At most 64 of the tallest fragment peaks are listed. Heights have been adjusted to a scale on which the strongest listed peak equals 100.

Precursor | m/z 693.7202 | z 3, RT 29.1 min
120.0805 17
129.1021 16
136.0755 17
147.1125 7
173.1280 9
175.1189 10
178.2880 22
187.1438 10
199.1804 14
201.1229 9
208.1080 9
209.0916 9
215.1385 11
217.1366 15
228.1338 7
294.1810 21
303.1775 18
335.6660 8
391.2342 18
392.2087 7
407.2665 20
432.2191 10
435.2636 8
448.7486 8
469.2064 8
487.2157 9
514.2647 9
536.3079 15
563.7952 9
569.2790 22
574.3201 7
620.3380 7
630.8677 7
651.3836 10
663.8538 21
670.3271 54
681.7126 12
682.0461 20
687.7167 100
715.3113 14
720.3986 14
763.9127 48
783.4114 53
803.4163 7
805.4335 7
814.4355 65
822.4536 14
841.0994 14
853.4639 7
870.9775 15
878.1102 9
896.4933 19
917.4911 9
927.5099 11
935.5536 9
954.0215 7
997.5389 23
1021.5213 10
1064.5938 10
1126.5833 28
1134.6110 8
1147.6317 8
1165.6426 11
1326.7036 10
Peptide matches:
1. QPLLTSLSIETILTHEQR | firm, 99%
Theoretical neutral mass: 2078.1372 Da
Error: +0.8 ppm
Bond coverage: 15 of 17
Stretches of unproven order: Q1-L3
Fragment ions:
120.0805 17 ?
129.1021 16 ?
136.0755 17 ?
147.1125 7 ?
173.1280 9 int SL-CO
175.1189 10 y1
178.2880 22 ?
187.1438 10 int LT-CO
199.1804 14 ?
201.1229 9 int SL
208.1080 9 b2-H2O
209.0916 9 b2-NH3
215.1385 11 int LT
217.1366 15 ?
228.1338 7 ?
294.1810 21 ?
303.1775 18 y2
335.6660 8 y5++
391.2342 18 ?
392.2087 7 y6++
407.2665 20 ?
432.2191 10 y3
435.2636 8 b4-NH3
448.7486 8 y7++
469.2064 8 ?
487.2157 9 ?
514.2647 9 ?
536.3079 15 b5-NH3
563.7952 9 y9++
569.2790 22 y4
574.3201 7 ?
620.3380 7 y10++
630.8677 7 ?
651.3836 10 ?
663.8538 21 y11++
670.3271 54 y5
681.7126 12 ?
682.0461 20 ?
687.7167 100 precursor-H2O+++
715.3113 14 ?
720.3986 14 y12++
763.9127 48 y13++
783.4114 53 y6
803.4163 7 ?
805.4335 7 y14-H2O++
814.4355 65 y14++
822.4536 14 ?
841.0994 14 ?
853.4639 7 ?
870.9775 15 y15++
878.1102 9 ?
896.4933 19 y7
917.4911 9 ?
927.5099 11 ?
935.5536 9 b9-H2O
954.0215 7 ?
997.5389 23 y8
1021.5213 10 ?
1064.5938 10 b10-H2O
1126.5833 28 y9
1134.6110 8 ?
1147.6317 8 ?
1165.6426 11 b11-H2O
1326.7036 10 y11

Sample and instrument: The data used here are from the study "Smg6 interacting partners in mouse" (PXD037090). Sample: Mus musculus. Conditions of this sample: material: chromatoid body from testis; genotype: Smg6 germ-cell conditional knockout (Ngn3-Cre); extract: DDX4 immunoprecipitation (chromatoid body isolation). Digested with trypsin. Precursors were fragmented using HCD; instrument: LTQ Orbitrap Elite.